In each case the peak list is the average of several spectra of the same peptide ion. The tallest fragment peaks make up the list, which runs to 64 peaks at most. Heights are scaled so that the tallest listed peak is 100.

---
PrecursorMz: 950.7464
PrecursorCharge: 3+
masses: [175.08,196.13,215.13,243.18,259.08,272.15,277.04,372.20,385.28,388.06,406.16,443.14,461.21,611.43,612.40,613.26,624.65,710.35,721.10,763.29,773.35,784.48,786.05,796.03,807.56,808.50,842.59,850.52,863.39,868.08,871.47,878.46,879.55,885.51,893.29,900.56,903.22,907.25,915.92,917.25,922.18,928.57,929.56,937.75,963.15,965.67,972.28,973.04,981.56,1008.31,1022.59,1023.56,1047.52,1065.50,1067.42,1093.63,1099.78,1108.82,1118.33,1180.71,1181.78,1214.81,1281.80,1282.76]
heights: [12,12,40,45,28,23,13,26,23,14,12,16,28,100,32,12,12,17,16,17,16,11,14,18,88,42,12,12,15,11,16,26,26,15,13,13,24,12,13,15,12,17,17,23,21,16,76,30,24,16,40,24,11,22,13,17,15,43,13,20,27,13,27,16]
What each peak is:
ion	m/z
y1	175.08
y2	272.15
y3	385.28
y5	611.43
y7	807.56
y8	878.46
y9	965.67
y10	1022.59
y11	1093.63
y12	1180.71
y13	1281.80
y19^2	903.22
y22^2	1065.50
b2	243.18
b3	372.20
a2	215.13
y6 or y14^2	710.35
y20-98^2 or b20-98^2	937.75
y5 iso1	612.40
y7 iso1	808.50
y10 iso1	1023.56
y13 iso1	1282.76
Potential peptides:
1. LEEM[Oxidation]SDASS[Phospho]SQGGGHTSAGSAPVPELPR [35%]
2. LEEM[Oxidation]SDAS[Phospho]SSQGGGHTSAGSAPVPELPR [20%]
3. LEEM[Oxidation]SDASSS[Phospho]QGGGHTSAGSAPVPELPR [20%]
4. LEEM[Oxidation]SDASSSQGGGHT[Phospho]SAGSAPVPELPR [10%]
The fragments leave the site open.

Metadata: The sample material stems from Zea mays. MS2 fragmentation method: HCD. Expect fragment mass errors of up to 0.5 m/z.